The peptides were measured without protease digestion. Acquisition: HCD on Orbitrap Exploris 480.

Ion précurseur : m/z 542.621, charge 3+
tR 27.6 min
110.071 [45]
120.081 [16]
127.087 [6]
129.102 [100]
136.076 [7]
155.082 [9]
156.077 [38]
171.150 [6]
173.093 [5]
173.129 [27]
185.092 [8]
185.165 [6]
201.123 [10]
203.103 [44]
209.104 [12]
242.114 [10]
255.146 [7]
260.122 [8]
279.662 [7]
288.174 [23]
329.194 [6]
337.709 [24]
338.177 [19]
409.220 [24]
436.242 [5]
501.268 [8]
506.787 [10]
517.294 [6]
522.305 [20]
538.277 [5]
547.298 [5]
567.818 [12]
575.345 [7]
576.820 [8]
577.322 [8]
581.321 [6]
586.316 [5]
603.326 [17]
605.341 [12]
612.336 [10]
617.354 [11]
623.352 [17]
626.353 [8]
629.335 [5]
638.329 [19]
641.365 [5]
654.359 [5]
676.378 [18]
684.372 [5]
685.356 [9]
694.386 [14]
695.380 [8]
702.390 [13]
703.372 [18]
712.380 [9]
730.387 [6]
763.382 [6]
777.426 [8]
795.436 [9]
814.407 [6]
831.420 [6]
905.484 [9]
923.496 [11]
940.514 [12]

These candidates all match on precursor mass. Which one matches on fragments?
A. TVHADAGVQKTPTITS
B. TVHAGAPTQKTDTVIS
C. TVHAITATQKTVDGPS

Candidate C. Counting the matched b and y ions gives 4 for A, 3 for B and 15 for C.

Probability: 99%
Fragment annotation: 203.103 y2 | 260.122 y3 | 703.372 y7 | 831.420 y8 | 201.123 b2 | 338.177 b3 | 409.220 b4 | 522.305 b5 | 623.352 b6 | 694.386 b7 | 795.436 b8 | 923.496 b9 | 576.820 b11++ | 626.353 b12++ | 712.380 b14++ | 185.092 y2-H2O | 242.114 y3-H2O | 685.356 y7-H2O | 814.407 y8-NH3 | 605.341 b6-H2O | 676.378 b7-H2O | 777.426 b8-H2O | 905.484 b9-H2O | 517.294 b10-H2O++ | 567.818 b11-H2O++ | 617.354 b12-H2O++ | 173.129 a2 | 127.087 internal-GP-CO | 155.082 internal-GP | 173.093 internal-TA | 209.104 internal-HA | 110.071 imm H | 577.322 b11++ iso1